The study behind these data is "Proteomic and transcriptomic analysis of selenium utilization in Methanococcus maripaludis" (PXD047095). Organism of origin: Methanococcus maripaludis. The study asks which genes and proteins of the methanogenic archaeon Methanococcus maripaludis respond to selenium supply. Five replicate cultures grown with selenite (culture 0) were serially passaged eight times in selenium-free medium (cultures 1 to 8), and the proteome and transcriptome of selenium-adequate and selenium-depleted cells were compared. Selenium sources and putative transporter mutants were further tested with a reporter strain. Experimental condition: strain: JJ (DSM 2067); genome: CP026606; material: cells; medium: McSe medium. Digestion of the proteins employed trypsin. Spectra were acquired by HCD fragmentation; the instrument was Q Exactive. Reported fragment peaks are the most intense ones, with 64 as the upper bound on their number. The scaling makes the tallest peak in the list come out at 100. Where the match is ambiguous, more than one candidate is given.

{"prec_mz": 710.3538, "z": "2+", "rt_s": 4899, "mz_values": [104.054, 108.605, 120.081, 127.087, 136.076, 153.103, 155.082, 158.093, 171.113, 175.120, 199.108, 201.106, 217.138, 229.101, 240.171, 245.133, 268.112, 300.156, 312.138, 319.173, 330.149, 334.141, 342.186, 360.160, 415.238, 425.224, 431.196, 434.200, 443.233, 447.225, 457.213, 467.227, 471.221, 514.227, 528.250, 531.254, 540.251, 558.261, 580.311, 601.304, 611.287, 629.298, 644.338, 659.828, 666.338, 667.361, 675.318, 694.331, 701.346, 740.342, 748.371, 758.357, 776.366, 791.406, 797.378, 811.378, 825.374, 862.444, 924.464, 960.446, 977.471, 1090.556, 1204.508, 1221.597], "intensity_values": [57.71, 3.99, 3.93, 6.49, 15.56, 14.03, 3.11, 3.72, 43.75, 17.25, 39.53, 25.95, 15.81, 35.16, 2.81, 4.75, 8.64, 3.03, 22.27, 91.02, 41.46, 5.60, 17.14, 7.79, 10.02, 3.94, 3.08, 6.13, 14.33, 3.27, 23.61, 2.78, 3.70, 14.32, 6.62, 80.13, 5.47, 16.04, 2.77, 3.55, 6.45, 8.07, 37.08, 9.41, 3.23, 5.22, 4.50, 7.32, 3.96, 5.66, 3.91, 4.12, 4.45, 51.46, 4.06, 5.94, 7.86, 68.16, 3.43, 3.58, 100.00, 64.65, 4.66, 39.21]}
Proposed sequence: TPMLDAFLPDGSR
Certainty: 99%
Modified residues: none
Elemental formula: C62H98N16O20S
Precursor error: +4.7 ppm
Matched intensity: 90%
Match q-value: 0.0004
Observed mass: 1418.693 Da
Annotated peaks: 104.054 (Imm-M); 120.081 (Imm-F); 158.093 (y1-17); 171.113 (a2); 175.120 (y1); 199.108 (b2); 201.106 (PM-28 internal); 217.138 (ML-28 internal); 229.101 (PM internal); 245.133 (ML internal); 300.156 (LDA internal); 312.138 (b3-18); 319.173 (y3); 330.149 (b3); 334.141 (DAF internal); 342.186 (PML internal); 360.160 (MLD internal); 415.238 (a4); 425.224 (b4-18); 431.196 (MLDA internal); 434.200 (y4); 443.233 (b4); 447.225 (LDAF internal); 457.213 (PMLD internal); 514.227 (y5-17); 528.250 (PMLDA internal); 531.254 (y5); 540.251 (b5-18); 558.261 (b5); 601.304 (a6); 611.287 (b6-18); 629.298 (b6); 644.338 (y6); 659.828 (y12(2+)); 675.318 (PMLDAF internal); 701.346 (p-18(2+)); 748.371 (a7); 758.357 (b7-18); 776.366 (b7); 791.406 (y7); 862.444 (y8); 960.446 (y9-17); 977.471 (y9); 1090.556 (y10); 1221.597 (y11)